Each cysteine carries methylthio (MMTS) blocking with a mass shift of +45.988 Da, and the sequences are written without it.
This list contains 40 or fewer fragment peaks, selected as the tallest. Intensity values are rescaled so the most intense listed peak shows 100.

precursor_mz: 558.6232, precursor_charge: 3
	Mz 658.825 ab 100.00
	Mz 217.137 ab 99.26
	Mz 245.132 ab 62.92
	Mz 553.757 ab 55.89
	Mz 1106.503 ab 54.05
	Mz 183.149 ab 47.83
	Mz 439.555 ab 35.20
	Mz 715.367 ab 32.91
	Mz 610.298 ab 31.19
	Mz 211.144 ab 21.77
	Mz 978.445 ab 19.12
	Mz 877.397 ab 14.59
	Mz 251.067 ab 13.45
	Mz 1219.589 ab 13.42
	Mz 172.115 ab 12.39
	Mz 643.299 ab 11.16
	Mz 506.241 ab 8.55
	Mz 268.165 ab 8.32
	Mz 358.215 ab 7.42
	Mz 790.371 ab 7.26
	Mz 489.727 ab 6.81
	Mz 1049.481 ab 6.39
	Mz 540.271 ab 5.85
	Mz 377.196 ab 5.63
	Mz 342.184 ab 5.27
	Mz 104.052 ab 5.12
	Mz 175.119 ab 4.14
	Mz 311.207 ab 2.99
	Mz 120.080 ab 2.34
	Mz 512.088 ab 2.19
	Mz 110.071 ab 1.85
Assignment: MILPIGATSFHEAMR
Probability: 0.99
Could also be: nothing close
Modified residues: none | Calculated mass: 1672.8429 Da | Precursor mass error: +2.9 ppm | Backbone bonds with an ion: 12 of 14 | Source protein: Enolase (HPBE_LOCUS19274, A0A183GB30) | Residues: 169-183 | Precursor neutral mass: 1672.848 Da | Termini: one end was not made by the enzyme | Residues whose order the peaks leave open: M1-I2, A13-M14
Ion assignments: [(175.119, "y1"), (377.196, "y3"), (506.241, "y4"), (643.299, "y5"), (790.371, "y6"), (877.397, "y7"), (978.445, "y8"), (489.727, "y8++"), (1049.481, "y9"), (1106.503, "y10"), (553.757, "y10++"), (1219.589, "y11"), (610.298, "y11++"), (658.825, "y12++"), (439.555, "y12+++"), (715.367, "y13++"), (245.132, "b2"), (358.215, "b3"), (217.137, "a2"), (183.149, "int(LP-CO)"), (211.144, "int(LP)"), (268.165, "int(PIG)"), (104.052, "imm(M)"), (110.071, "imm(H)"), (120.080, "imm(F)")]

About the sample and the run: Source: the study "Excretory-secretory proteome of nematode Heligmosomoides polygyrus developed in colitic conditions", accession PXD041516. This sample is of Heligmosomoides polygyrus bakeri origin. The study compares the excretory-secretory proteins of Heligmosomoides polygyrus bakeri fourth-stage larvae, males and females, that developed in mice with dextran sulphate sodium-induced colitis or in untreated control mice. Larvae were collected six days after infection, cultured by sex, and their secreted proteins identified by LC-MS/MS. For digestion, trypsin was used. Instrument used: LTQ Orbitrap Elite.